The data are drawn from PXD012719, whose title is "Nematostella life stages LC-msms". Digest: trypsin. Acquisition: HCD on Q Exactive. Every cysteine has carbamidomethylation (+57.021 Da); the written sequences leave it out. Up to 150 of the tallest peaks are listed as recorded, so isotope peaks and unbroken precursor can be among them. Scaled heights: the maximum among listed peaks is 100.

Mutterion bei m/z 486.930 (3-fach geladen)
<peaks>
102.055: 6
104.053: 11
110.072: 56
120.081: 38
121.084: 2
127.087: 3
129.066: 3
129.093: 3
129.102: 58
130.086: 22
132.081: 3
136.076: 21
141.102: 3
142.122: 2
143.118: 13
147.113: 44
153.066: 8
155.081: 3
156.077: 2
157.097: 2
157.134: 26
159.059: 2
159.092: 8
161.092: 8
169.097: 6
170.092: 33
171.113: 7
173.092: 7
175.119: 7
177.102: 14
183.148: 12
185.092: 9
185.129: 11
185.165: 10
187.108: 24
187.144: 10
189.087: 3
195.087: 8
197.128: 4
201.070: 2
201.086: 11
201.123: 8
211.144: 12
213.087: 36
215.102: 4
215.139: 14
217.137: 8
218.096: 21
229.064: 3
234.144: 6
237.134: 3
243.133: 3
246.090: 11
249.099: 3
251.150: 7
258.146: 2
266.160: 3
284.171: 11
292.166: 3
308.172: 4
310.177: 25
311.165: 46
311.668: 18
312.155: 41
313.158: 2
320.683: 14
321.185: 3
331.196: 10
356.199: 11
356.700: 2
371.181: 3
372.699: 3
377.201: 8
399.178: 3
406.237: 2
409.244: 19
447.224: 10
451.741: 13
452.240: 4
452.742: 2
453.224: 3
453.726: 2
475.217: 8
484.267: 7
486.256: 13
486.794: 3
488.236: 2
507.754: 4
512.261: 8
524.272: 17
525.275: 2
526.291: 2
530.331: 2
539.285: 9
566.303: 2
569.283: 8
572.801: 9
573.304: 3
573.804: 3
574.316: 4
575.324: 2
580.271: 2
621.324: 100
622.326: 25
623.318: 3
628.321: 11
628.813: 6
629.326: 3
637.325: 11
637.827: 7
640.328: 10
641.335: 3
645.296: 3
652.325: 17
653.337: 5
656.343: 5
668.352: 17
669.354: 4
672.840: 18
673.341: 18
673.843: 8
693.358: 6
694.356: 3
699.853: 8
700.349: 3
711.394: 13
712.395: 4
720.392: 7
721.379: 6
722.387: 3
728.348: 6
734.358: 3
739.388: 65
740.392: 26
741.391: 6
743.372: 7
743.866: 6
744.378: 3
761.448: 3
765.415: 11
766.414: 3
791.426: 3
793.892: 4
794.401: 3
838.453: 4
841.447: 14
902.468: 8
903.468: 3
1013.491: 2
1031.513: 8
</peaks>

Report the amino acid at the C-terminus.
K (lysine).

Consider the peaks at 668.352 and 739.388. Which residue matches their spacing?
The gap is 71.036, which matches alanine (A), residue mass 71.037.

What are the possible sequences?
GFGHIGVAVPDVYK [99%]

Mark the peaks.
  110.072 imm(H)
  120.081 imm(F)
  121.084 imm(F) isotope
  129.102 y1-H2O
  130.086 y1-NH3
  136.076 imm(Y)
  147.113 y1
  177.102 a2
  292.166 y2-H2O
  308.172 int GHI
  310.177 y2
  311.165 y5^2+
  311.668 y5^2+ isotope
  312.155 int VPD
  313.158 int VPD isotope
  371.181 a4
  399.178 b4
  409.244 y3
  475.217 int PDVY
  484.267 a5
  512.261 b5
  524.272 y4
  525.275 y4 isotope
  566.303 b12-H2O^2+
  569.283 b6
  621.324 y5
  622.326 y5 isotope
  668.352 b7
  669.354 b7 isotope
  711.394 a8
  712.395 a8 isotope
  720.392 y6
  721.379 b8-H2O
  722.387 b8-H2O isotope
  739.388 b8
  740.392 b8 isotope
  741.391 b8 2nd isotope
  791.426 y7
  838.453 b9

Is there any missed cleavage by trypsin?
No, none.

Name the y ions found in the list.
y1, y2, y3, y4, y5, y6 and y7.

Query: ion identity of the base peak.
The signal at m/z 621.324 corresponds to y5, namely the last 5 residues (PDVYK), charge 1+.

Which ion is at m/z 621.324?
m/z 621.324, ion y5, the last 5 residues (PDVYK), charge 1+.